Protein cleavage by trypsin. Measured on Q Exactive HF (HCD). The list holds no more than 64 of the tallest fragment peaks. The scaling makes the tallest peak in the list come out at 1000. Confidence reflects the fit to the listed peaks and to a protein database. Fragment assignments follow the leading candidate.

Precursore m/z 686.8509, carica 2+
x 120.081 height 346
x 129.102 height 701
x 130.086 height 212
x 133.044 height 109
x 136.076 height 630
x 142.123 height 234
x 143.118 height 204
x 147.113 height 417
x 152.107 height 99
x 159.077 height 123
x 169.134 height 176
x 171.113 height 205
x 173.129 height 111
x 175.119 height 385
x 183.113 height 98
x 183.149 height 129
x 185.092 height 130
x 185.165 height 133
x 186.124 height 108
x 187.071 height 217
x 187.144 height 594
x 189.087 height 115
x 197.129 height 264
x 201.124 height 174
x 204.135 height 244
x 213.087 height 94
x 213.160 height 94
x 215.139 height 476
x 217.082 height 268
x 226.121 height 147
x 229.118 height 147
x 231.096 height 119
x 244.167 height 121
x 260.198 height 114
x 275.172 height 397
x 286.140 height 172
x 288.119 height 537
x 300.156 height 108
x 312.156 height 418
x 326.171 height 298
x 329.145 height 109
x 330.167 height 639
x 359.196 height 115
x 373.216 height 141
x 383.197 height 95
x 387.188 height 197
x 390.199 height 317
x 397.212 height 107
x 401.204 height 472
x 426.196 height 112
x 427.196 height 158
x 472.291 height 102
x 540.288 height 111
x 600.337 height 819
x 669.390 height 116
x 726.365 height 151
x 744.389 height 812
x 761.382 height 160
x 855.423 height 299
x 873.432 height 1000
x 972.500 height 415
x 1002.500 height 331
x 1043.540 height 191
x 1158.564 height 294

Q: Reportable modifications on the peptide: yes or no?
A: None.

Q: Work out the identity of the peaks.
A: 147.113 is y1; 204.135 is y2; 275.172 is y3; 390.199 is y4; 600.337 is y6; 744.389 is y8; 873.432 is y9; 972.500 is y10; 1043.540 is y11; 1158.564 is y12; 215.139 is b2; 330.167 is b3; 401.204 is b4; 129.102 is y1-H2O; 130.086 is y1-NH3; 186.124 is y2-H2O; 855.423 is y9-H2O; 197.129 is b2-H2O; 312.156 is b3-H2O; 383.197 is b4-H2O; 187.144 is a2; 143.118 is int. AV-CO; 159.077 is int. DA-CO; 171.113 is int. AV; 185.092 is int. SP; 187.071 is int. DA; 189.087 is int. TD-CO; 201.124 is int. VE-CO; 217.082 is int. TD; 229.118 is int. VE; 286.140 is int. DAV; 288.119 is int. TDA; 300.156 is int. AVE; 326.171 is int. PLD; 387.188 is int. TDAV; 397.212 is int. PLDA

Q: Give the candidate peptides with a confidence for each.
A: LTDAVEGSPLDAGK
Assignment confidence: 99%

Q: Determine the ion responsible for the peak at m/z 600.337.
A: The ion y6 gives the peak at m/z 600.337; it corresponds to the last 6 residues (PLDAGK), charge 1+.

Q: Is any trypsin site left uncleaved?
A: Missed cleavages: none.

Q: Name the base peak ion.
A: For m/z 873.432, the assignment is y9: the last 9 residues (EGSPLDAGK), charge 1+.

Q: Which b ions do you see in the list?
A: b2, b3 and b4.